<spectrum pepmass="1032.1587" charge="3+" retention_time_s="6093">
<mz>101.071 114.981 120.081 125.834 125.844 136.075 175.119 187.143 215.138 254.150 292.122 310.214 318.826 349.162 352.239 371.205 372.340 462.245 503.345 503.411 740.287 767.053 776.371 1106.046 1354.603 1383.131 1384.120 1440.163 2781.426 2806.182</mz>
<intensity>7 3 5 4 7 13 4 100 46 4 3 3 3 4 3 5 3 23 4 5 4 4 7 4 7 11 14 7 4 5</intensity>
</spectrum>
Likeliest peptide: TLLGPAFAECHALVDSTAYLAACAQDLC(+71.04)R (prob. 40%)
Observed mass: 3093.454 Da
What each peak is: {"175.119": "y1+", "349.162": "y2+", "462.245": "y3+", "776.371": "y6+", "1384.120": "y26++", "215.138": "b2+", "310.214": "b3-H2O+", "187.143": "a2+", "101.071": "Imm-Q", "120.081": "Imm-F", "136.075": "Imm-Y"}

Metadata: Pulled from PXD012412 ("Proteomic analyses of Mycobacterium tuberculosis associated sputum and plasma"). Species listed for the study: Mycobacterium tuberculosis and Homo sapiens. Conditions of this sample: extract: FASP tryptic digest. Digest: trypsin. Acquisition details: instrument Q Exactive, fragmentation HCD.